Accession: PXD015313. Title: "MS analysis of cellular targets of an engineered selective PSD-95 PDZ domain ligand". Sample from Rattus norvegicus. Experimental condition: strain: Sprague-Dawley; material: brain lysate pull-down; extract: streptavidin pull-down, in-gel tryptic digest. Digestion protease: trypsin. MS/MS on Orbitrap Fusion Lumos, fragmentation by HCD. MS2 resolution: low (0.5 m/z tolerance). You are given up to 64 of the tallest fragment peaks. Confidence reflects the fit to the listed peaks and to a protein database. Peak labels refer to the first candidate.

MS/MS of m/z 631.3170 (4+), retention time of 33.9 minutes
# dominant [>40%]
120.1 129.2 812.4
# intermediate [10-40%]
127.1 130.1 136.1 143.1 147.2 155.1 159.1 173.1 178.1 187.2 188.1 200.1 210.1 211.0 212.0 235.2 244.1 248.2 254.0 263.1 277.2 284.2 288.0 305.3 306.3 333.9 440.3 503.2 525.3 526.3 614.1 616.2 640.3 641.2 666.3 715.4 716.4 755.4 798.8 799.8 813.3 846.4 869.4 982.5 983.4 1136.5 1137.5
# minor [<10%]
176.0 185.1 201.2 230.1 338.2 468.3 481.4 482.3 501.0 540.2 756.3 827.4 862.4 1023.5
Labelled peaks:
mz,ion
147.2,y1 +K
248.2,y2 +T
305.3,y3 +G
468.3,y4 +Y
525.3,y5 +G
640.3,y6 +D
755.4,y7 +D
812.4,y8 +G
982.5,y10 +GL
263.1,b2 +FN(deam)
715.4,b7
129.2,y1-H2O
235.2,a2
120.1,imm F
136.1,imm Y
526.3,y5 isotope
641.2,y6 isotope
716.4,b7 isotope
756.3,y7 isotope
813.3,y8 isotope
983.4,y10 isotope
Suggested sequence: FN(deam)AKPGVIDSKGDIPGLGDDGYGTK [strong, 95%]
Modified residues: deamidation on N2
Precursor error: +2.1 ppm
Explained intensity: 50%
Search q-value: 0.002
Protein's organism: Rattus norvegicus
Stretches of unproven order: F1-N2, A3-V7, I8-P15, G16-L17